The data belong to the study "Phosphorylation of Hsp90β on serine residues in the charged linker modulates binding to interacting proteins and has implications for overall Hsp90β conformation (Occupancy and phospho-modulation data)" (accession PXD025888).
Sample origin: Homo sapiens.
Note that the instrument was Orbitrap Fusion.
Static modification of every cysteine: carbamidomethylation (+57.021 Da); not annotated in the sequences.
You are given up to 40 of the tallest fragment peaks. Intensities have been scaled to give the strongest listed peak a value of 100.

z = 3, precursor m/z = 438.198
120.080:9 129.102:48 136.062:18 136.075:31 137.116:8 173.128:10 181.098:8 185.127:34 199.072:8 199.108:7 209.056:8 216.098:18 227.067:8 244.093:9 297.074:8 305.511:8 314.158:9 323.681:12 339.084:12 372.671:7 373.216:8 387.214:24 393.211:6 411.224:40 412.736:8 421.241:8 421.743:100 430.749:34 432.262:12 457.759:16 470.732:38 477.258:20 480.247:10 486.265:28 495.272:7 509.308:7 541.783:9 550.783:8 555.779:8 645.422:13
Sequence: NEEPVR[Label:13C(6)15N(4)]S[Phospho]PER[Label:13C(6)15N(4)]
Probability correct: 99%
Calculated monoisotopic mass: 1311.5723 Da
Matched intensity: 49%
Organism: Homo sapiens
Precursor neutral mass: 1311.572 Da
Ions assigned:
y1+: 185.127
a2+: 216.098
b2-NH3+: 227.067
b2+: 244.093
y7+++: 314.158
y5-H3PO4++: 323.681
y5++: 372.671
y6-H3PO4++: 373.216
y3-H2O+: 393.211
y3+: 411.224
y7-H3PO4++: 421.743
y7++: 470.732
y4-H3PO4+: 480.247
y8-H3PO4++: 486.265
y9-H3PO4++: 550.783